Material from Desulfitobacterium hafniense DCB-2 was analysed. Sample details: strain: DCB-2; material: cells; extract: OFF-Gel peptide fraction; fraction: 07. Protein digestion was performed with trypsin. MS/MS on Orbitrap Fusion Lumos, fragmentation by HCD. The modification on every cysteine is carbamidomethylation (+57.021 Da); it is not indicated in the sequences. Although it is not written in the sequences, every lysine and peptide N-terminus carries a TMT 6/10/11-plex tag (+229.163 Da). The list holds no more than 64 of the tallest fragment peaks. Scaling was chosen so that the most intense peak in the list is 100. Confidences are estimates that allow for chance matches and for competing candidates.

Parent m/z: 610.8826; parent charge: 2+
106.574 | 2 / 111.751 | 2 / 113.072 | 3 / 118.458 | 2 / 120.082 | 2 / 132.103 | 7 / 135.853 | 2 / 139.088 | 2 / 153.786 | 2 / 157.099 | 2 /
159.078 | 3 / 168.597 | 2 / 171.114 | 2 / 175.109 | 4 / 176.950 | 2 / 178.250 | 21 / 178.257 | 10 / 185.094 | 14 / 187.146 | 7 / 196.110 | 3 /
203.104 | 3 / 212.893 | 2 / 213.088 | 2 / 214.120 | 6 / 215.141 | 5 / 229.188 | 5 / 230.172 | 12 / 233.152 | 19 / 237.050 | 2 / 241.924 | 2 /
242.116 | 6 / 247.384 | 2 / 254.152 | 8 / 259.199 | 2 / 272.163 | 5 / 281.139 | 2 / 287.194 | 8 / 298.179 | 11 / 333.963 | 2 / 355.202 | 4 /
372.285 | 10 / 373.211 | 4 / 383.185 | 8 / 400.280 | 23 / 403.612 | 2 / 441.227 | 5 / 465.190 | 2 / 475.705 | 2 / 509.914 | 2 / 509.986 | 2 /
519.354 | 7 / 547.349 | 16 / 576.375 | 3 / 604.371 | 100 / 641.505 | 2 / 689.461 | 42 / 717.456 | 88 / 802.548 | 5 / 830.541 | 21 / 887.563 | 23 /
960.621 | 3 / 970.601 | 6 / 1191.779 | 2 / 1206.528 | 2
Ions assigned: 132.103: y1, 233.152: y2, 287.194: b1, 400.280: b2, 547.349: b3, 604.371: b4, 717.456: b5, 830.541: b6, 887.563: b7, 215.141: y2-H2O, 373.211: y4-H2O, 970.601: b8-H2O, 259.199: a1, 372.285: a2, 519.354: a3, 576.375: a4, 689.461: a5, 802.548: a6, 159.078: internal GT, 171.114: internal GL, 175.109: internal TT-CO, 185.094: internal TT-H2O, 203.104: internal TT, 254.152: internal LGT-H2O, 272.163: internal LGT, 120.082: imm(F), 230.172: tag ion
Suggested sequence: GLFGLLGTTL
ID confidence: secure
Other candidates: none close
PTMs: only the fixed ones; Calculated mass: 1219.7379 Da; Error: +10.4 ppm; Backbone bonds with an ion: 9 of 9; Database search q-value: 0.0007; Peptide ends: one end was not made by the enzyme